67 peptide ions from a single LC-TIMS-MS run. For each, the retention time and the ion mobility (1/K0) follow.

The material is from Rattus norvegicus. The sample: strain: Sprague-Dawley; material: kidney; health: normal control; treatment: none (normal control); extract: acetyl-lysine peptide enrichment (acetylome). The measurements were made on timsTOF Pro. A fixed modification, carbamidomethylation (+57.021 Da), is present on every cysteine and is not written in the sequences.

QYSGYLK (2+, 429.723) RT 14.0 min; 1/K0 = 0.824
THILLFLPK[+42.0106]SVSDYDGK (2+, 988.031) RT 50.2 min; 1/K0 = 1.191
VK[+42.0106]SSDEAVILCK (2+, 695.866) RT 24.8 min; 1/K0 = 1.007
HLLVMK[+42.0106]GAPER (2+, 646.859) RT 23.5 min; 1/K0 = 0.969
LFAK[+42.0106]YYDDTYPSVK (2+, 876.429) RT 39.1 min; 1/K0 = 1.116
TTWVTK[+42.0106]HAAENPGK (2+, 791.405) RT 16.0 min; 1/K0 = 1.111
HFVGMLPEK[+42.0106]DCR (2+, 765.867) RT 28.2 min; 1/K0 = 1.032
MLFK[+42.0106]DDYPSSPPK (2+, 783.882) RT 35.3 min; 1/K0 = 1.073
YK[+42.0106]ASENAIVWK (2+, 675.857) RT 30.3 min; 1/K0 = 0.980
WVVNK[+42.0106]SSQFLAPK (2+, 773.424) RT 41.3 min; 1/K0 = 1.061
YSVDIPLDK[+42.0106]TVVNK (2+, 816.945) RT 42.9 min; 1/K0 = 1.071
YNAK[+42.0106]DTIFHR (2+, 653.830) RT 25.4 min; 1/K0 = 0.985
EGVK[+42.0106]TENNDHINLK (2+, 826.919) RT 15.7 min; 1/K0 = 1.074
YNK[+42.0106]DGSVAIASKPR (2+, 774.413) RT 14.6 min; 1/K0 = 1.139
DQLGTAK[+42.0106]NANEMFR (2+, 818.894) RT 31.9 min; 1/K0 = 1.068
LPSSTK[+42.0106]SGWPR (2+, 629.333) RT 24.1 min; 1/K0 = 0.948
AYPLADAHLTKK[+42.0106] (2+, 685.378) RT 24.2 min; 1/K0 = 1.029
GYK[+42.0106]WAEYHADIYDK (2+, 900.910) RT 32.7 min; 1/K0 = 1.175
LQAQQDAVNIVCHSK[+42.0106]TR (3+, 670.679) RT 25.4 min; 1/K0 = 0.936
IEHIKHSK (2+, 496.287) RT 4.3 min; 1/K0 = 0.844
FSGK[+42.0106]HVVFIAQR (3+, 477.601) RT 28.8 min; 1/K0 = 0.810
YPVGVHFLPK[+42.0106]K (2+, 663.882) RT 32.7 min; 1/K0 = 1.024
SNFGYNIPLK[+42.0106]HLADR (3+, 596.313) RT 41.8 min; 1/K0 = 0.833
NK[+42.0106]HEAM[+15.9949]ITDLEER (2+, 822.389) RT 18.3 min; 1/K0 = 1.092
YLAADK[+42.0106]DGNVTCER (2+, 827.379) RT 18.6 min; 1/K0 = 1.070
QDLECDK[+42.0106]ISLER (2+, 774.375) RT 30.6 min; 1/K0 = 1.035
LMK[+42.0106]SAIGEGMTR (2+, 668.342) RT 27.6 min; 1/K0 = 0.981
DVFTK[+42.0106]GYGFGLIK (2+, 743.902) RT 52.3 min; 1/K0 = 1.047
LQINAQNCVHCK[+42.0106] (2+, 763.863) RT 20.2 min; 1/K0 = 1.030
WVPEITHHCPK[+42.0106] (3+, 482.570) RT 23.2 min; 1/K0 = 0.813
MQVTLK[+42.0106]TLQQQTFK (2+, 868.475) RT 43.0 min; 1/K0 = 1.120
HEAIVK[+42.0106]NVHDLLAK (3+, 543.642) RT 29.9 min; 1/K0 = 0.881
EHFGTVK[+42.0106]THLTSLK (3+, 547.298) RT 24.3 min; 1/K0 = 0.813
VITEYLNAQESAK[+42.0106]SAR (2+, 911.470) RT 29.9 min; 1/K0 = 1.146
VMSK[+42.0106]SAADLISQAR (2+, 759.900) RT 34.0 min; 1/K0 = 1.060
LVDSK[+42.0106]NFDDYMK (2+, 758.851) RT 35.2 min; 1/K0 = 1.047
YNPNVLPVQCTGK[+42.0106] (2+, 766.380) RT 36.7 min; 1/K0 = 1.045
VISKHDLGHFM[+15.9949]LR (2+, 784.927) RT 18.8 min; 1/K0 = 1.079
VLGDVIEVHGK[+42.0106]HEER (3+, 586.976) RT 21.6 min; 1/K0 = 0.867
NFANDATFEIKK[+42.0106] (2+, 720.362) RT 34.5 min; 1/K0 = 1.016
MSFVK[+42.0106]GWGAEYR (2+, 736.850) RT 42.6 min; 1/K0 = 1.009
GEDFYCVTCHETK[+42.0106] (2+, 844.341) RT 27.0 min; 1/K0 = 1.063
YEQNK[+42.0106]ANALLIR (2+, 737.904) RT 33.6 min; 1/K0 = 1.059
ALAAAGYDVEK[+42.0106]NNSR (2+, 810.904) RT 21.7 min; 1/K0 = 1.067
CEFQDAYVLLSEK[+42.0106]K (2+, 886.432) RT 47.5 min; 1/K0 = 1.125
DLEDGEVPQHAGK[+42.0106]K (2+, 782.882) RT 13.6 min; 1/K0 = 1.067
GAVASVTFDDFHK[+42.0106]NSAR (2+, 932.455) RT 31.0 min; 1/K0 = 1.216
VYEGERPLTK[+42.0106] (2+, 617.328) RT 18.5 min; 1/K0 = 0.944
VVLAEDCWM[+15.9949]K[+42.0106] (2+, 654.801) RT 39.8 min; 1/K0 = 0.956
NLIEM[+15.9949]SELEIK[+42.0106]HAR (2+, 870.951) RT 37.4 min; 1/K0 = 1.171
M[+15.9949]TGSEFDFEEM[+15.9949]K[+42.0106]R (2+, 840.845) RT 28.4 min; 1/K0 = 1.042
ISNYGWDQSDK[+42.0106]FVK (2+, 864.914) RT 36.7 min; 1/K0 = 1.101
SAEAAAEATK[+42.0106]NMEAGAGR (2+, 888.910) RT 20.0 min; 1/K0 = 1.079
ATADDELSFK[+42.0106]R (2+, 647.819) RT 26.5 min; 1/K0 = 0.955
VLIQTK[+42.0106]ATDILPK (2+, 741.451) RT 43.9 min; 1/K0 = 1.058
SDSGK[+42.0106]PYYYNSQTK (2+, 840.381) RT 17.4 min; 1/K0 = 1.058
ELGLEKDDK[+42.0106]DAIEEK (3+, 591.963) RT 24.4 min; 1/K0 = 0.858
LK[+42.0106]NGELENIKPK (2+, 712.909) RT 18.7 min; 1/K0 = 1.050
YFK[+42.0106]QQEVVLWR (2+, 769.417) RT 44.1 min; 1/K0 = 1.038
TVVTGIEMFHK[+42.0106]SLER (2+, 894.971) RT 42.0 min; 1/K0 = 1.209
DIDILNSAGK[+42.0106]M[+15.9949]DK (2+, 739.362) RT 34.0 min; 1/K0 = 1.016
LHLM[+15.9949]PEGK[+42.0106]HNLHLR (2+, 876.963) RT 18.2 min; 1/K0 = 1.152
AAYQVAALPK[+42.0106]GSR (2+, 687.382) RT 26.2 min; 1/K0 = 1.003
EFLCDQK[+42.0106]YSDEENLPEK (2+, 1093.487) RT 32.9 min; 1/K0 = 1.249
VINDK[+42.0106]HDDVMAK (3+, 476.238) RT 12.5 min; 1/K0 = 0.793
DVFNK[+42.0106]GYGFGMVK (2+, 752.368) RT 47.0 min; 1/K0 = 1.021
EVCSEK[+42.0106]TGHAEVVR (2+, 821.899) RT 10.7 min; 1/K0 = 1.083